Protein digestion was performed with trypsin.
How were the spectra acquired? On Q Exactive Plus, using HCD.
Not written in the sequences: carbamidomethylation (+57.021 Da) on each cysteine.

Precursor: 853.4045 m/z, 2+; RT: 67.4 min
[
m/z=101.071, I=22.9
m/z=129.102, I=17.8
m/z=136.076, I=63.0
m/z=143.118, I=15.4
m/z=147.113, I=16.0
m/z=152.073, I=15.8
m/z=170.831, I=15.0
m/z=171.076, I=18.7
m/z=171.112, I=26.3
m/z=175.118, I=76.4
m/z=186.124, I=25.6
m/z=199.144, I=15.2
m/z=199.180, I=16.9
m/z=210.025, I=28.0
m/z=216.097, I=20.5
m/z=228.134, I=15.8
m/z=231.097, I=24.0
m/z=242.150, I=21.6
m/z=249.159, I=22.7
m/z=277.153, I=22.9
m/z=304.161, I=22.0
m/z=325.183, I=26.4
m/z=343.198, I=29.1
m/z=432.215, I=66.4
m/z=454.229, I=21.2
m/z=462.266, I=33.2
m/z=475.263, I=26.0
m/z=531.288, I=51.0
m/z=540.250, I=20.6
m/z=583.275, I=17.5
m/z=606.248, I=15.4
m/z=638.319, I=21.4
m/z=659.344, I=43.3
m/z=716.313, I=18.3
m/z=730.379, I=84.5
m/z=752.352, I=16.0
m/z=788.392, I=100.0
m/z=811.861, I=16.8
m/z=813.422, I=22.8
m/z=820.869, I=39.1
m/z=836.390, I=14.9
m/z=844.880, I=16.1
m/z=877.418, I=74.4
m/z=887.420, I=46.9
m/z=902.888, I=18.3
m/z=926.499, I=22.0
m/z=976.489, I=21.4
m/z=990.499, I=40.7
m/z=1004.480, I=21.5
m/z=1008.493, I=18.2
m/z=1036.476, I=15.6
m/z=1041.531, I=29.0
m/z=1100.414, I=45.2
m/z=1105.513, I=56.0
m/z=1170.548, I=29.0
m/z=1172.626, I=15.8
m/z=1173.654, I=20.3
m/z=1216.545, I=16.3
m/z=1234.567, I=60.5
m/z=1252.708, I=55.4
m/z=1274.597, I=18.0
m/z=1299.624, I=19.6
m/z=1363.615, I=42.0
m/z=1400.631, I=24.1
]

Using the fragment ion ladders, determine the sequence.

For the precursor at m/z 853.4045 in charge state 2+, the neutral mass is 1704.794 Da.

With water plus a proton (19.018) as the starting point, the y ladder from the C-terminus reads:
y1 175.118: +156.100 = R
y2 304.161: +129.043 = E
y3 432.215: +128.054 = Q
y4 531.288: +99.073 = V
y5 659.344: +128.056 = Q
y6 730.379: +71.035 = A
y7 877.418: +147.039 = M(+15.99)
y8 990.499: +113.081 = L/I
y9 1105.513: +115.014 = D
y10 1234.567: +129.054 = E
y11 1363.615: +129.048 = E
Last y -> MH+ (whole peptide): 342.19 = perhaps R + W (order unknown)

b series, reading in from the N-terminus, initial value a proton (1.007):
b ion 242.150: +241.143 = perhaps L/I + Q (order unknown)
b ion 343.198: +101.048 = T
b ion 716.313: +373.115 = an unread stretch
b ion 1274.597: +558.284 = an unread stretch
Remaining mass between the last b ion and MH+ - H2O: 413.19 = an unread stretch

What the steps support is (241.143 Da)TEEDLM(ox)AQVQER; they leave the rest open. Each L may be isoleucine.

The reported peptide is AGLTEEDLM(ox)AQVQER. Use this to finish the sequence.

AGL accounts for the 241.143 gap (calc. 241.143).
Its calculated mass is 1704.799 Da, and the precursor gives 1704.794.

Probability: 99%
Peak annotations: 730.38 [y6+], 175.12 [y1+], 877.42 [y7+], 432.22 [y3+], 1234.57 [y10+], 1105.51 [y9+], 531.29 [y4+], 659.34 [y5+], 1363.62 [y11+], 990.50 [y8+], 343.20 [b4+], 1041.53 [y9-CH4SO+], 325.18 [b4-H2O+], 171.11 [internal-GL], 231.10 [internal-TE], 101.07 [a2+], 813.42 [y7-CH4SO+], 304.16 [y2+], 926.50 [y8-CH4SO+], 242.15 [b3+], 454.23 [b5-H2O+], 716.31 [b7+], 1274.60 [b12+], 583.28 [b6-H2O+], 1216.55 [y10-H2O+], 844.88 [prec-NH3++], 228.13 [internal-QV], 143.12 [internal-GL-CO]